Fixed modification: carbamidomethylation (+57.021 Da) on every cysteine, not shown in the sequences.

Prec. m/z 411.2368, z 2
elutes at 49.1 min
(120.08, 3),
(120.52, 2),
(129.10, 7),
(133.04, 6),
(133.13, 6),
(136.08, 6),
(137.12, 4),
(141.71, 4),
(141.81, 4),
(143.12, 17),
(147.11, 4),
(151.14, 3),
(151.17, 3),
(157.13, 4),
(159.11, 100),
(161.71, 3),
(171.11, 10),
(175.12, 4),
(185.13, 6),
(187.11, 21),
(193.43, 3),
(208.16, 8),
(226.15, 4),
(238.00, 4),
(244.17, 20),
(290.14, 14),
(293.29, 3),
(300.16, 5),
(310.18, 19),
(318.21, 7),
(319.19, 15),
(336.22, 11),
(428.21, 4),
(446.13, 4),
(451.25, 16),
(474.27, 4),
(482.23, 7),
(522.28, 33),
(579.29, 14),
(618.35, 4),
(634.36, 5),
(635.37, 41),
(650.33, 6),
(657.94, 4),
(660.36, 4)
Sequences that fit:
#1 SVLADQGK[+4.0251] (0.99)
Calculated monoisotopic mass: 820.4592 Da | Explained intensity: 59% | Backbone bonds with an ion: 6 of 7 | Protein: Bcl-2-associated transcription factor 1 (BCLAF1, Q9NYF8) | Species: Homo sapiens | Neutral mass: 820.459 Da | Order not shown by the fragments: S1-V2
Peak assignments:
133.13  y1-H2O
151.14  y1
157.13  internal LA-CO
159.11  a2
185.13  internal LA
187.11  b2
208.16  y2
300.16  internal LAD
318.21  y3-H2O
319.19  y3-NH3
336.22  y3
428.21  internal LADQ
451.25  y4
522.28  y5
635.37  y6

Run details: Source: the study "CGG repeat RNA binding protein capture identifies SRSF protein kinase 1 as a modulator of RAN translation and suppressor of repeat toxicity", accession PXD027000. organism=Homo sapiens. Sample details: strain: HEK293T; material: cells; extract: FLAG pull-down of PP7-tagged RNA. Proteolysis was carried out with trypsin. Instrument used: Orbitrap Fusion. Fragmentation used: HCD.